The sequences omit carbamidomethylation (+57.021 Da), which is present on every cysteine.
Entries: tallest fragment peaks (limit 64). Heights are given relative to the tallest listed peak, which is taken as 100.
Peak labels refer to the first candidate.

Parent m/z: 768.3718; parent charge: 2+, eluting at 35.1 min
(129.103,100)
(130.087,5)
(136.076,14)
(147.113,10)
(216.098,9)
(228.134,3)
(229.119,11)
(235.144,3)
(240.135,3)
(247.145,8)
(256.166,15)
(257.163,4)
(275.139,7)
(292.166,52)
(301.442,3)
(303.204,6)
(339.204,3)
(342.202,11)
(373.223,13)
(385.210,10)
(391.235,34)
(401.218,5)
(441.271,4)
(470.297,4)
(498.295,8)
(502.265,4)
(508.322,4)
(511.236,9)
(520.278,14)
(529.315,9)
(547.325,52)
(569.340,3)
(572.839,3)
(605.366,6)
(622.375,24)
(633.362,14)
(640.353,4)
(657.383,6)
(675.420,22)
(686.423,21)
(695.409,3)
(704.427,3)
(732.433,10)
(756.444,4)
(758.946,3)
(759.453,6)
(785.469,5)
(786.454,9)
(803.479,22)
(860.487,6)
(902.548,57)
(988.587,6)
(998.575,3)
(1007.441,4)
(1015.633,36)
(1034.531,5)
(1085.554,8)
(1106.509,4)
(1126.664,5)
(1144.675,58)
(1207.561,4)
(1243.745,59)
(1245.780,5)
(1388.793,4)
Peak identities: y1-H2O+ = 129.103; y1-NH3+ = 130.087; y1+ = 147.113; b2+ = 216.098; y9+ = 1007.441; y10+ = 1106.509; y11+ = 1207.561
Leading candidate: SQITVENSEWTGGK
Certainty: 0.40
Other contenders: n/a
Neutral mass: 1534.729 Da

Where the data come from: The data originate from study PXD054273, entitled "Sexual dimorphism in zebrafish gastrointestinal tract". The biological material was derived from Danio rerio. The sample: material: gastrointestinal tract. Proteins were proteolysed with trypsin. Instrument: Q Exactive HF, HCD.